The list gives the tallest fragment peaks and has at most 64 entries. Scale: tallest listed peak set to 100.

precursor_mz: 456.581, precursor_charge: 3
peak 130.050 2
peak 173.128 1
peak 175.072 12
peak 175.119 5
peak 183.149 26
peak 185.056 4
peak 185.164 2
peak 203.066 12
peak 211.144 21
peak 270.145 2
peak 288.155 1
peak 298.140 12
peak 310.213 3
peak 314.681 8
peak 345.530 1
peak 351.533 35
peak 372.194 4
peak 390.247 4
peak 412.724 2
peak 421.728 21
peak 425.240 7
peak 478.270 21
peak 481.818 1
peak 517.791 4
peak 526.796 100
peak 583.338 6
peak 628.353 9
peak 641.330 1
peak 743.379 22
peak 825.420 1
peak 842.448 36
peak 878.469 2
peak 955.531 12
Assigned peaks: y1 +R 175.119, y3 +SK 390.247, y5 +TH 628.353, y5^2+ 314.681, y6 +D 743.379, y6^2+ 372.194, y7 +V 842.448, y7^2+ 421.728, y8 +L 955.531, y8^2+ 478.270, y9^2+ +P 526.796, y9^3+ 351.533, y10^2+ +L 583.338, b2 +DS 203.066, y7-NH3 825.420, y7-H2O^2+ 412.724, y9-H2O^2+ 517.791, b2-H2O 185.056, b3-H2O 298.140, a2 175.072, a3 288.155, internal-LP-CO 183.149, internal-LP 211.144, internal-PLV 310.213, internal-PLVD 425.240
Best hit: DSLPLVDTHSKR (99%)
Share of listed intensity explained: 97% | Backbone bonds with an ion: 8 of 11 | Species: Homo sapiens | Observed mass: 1366.721 Da

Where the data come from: The sample was obtained from Homo sapiens. Fragmented by HCD.